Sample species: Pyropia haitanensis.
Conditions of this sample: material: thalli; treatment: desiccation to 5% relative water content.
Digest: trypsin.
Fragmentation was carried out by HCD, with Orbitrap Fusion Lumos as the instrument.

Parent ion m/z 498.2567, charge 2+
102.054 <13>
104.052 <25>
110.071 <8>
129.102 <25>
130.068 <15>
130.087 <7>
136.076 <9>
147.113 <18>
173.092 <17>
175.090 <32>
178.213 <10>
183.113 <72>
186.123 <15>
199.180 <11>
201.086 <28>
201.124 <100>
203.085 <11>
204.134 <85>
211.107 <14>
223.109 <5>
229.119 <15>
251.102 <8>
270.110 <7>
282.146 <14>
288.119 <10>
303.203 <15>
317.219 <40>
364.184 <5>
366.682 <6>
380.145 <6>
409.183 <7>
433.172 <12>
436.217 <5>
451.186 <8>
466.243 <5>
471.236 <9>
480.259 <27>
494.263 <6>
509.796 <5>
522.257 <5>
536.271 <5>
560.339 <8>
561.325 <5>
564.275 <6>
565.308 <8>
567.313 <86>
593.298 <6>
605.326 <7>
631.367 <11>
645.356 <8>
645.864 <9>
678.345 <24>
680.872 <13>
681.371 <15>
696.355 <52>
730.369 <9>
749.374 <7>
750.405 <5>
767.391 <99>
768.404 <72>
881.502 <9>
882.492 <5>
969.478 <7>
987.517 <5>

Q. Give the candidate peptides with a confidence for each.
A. EVAESYLGK
Probability: 99%

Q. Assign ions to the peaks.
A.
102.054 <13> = a1
104.052 <25> = ?
110.071 <8> = ?
129.102 <25> = y1-H2O
130.068 <15> = ?
130.087 <7> = y1-NH3
136.076 <9> = immonium Y
147.113 <18> = y1
173.092 <17> = internal AE-CO
175.090 <32> = ?
178.213 <10> = ?
183.113 <72> = ?
186.123 <15> = y2-H2O
199.180 <11> = ?
201.086 <28> = internal AE
201.124 <100> = a2
203.085 <11> = ?
204.134 <85> = y2
211.107 <14> = b2-H2O
223.109 <5> = internal SY-CO
229.119 <15> = b2
251.102 <8> = internal SY
270.110 <7> = internal AES-H2O
282.146 <14> = b3-H2O
288.119 <10> = internal AES
303.203 <15> = ?
317.219 <40> = y3
364.184 <5> = internal SYL
366.682 <6> = ?
380.145 <6> = internal ESY
409.183 <7> = ?
433.172 <12> = ?
436.217 <5> = ?
451.186 <8> = ?
466.243 <5> = ?
471.236 <9> = ?
480.259 <27> = ?
494.263 <6> = ?
509.796 <5> = ?
522.257 <5> = ?
536.271 <5> = ?
560.339 <8> = ?
561.325 <5> = ?
564.275 <6> = ?
565.308 <8> = ?
567.313 <86> = y5
593.298 <6> = ?
605.326 <7> = ?
631.367 <11> = ?
645.356 <8> = ?
645.864 <9> = ?
678.345 <24> = y6-H2O
680.872 <13> = ?
681.371 <15> = ?
696.355 <52> = y6
730.369 <9> = ?
749.374 <7> = y7-H2O
750.405 <5> = ?
767.391 <99> = y7
768.404 <72> = ?
881.502 <9> = ?
882.492 <5> = ?
969.478 <7> = ?
987.517 <5> = ?

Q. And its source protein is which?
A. Uncharacterized protein (I4F81_004499, A0ACC3BWS3, Pyropia yezoensis), residues 130 to 138 (shared; other genes: 4).